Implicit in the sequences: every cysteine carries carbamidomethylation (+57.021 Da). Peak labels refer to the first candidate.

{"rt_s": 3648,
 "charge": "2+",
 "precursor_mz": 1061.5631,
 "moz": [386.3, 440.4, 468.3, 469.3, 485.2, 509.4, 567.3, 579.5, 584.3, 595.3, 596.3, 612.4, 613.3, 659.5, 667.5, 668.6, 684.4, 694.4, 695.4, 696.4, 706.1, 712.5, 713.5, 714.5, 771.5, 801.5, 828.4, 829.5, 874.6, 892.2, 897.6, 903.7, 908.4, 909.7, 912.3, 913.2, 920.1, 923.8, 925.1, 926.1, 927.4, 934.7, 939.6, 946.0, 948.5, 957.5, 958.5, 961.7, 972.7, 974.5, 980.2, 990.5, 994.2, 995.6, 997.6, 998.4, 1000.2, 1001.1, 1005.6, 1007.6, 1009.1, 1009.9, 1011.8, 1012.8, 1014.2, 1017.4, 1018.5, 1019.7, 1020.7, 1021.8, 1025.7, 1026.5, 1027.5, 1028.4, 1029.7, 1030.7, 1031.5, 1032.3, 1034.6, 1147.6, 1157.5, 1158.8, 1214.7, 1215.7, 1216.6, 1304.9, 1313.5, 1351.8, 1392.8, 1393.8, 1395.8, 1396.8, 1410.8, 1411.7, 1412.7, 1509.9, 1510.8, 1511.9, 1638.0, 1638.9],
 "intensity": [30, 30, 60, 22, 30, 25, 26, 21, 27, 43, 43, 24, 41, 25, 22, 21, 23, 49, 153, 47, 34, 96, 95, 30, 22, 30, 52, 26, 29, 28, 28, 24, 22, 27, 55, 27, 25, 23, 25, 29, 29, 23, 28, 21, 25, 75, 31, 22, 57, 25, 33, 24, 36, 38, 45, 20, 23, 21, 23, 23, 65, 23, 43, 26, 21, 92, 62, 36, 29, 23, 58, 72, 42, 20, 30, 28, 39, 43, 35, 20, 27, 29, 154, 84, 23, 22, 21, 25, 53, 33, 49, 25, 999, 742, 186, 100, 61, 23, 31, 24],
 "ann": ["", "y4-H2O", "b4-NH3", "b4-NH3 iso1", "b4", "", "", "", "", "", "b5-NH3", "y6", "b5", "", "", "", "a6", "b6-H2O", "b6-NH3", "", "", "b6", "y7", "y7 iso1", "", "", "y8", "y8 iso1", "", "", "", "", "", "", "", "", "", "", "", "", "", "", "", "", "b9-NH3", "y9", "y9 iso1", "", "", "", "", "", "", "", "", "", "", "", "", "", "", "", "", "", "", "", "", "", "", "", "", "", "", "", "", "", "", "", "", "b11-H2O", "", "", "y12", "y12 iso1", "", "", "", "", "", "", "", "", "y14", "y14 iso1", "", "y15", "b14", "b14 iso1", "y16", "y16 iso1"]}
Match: QVAWQVPVGTVEDTGPLGIR - 0.99
Formula: C95H152N26O29; Calculated monoisotopic mass: 2121.1219 Da; Precursor error: -4.8 ppm; Explained intensity: 56%; From protein: Quinate dehydrogenase (Quinone) (quiA, Q88GZ6); Precursor neutral mass: 2121.112 Da

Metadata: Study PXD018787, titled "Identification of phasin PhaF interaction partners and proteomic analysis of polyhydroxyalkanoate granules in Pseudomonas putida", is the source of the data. Organism: Pseudomonas putida KT2440. The digesting enzyme was trypsin. MS/MS on LTQ Orbitrap Velos, fragmentation by CID. Expect fragment mass errors of up to 0.5 m/z.